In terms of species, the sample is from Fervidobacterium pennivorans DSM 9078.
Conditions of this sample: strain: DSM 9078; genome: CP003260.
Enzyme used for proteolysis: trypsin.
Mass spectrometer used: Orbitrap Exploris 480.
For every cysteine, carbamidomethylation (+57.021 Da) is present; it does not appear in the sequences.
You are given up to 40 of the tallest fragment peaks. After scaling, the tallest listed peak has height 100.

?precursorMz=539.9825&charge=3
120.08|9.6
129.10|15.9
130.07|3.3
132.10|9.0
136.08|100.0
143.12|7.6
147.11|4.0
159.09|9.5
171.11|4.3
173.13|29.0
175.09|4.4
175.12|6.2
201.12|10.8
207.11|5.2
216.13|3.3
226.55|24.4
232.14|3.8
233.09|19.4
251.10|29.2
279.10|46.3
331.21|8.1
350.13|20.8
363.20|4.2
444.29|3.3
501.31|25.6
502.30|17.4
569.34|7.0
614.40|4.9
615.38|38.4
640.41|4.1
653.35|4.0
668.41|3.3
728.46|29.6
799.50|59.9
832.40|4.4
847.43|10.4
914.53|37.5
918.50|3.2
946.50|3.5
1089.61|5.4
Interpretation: SLISKDFVNLGIVGR
Match confidence: confident
Modifications: none; Formula: C73H124N20O21; Precursor mass error: +0.4 ppm; From protein: FAD binding protein (Ferpe_1015, H9UC81); Organism: Fervidobacterium pennivorans; Order not fixed by the main ion series: S1-L2, I3-K5, D6-N9
Explained peaks: imm(F) at 120.08; a2 at 173.13; y1 at 175.12; b2 at 201.12; y2 at 232.14; y3 at 331.21; y4 at 444.29; y5 at 501.31; y6 at 614.40; y10 at 1089.61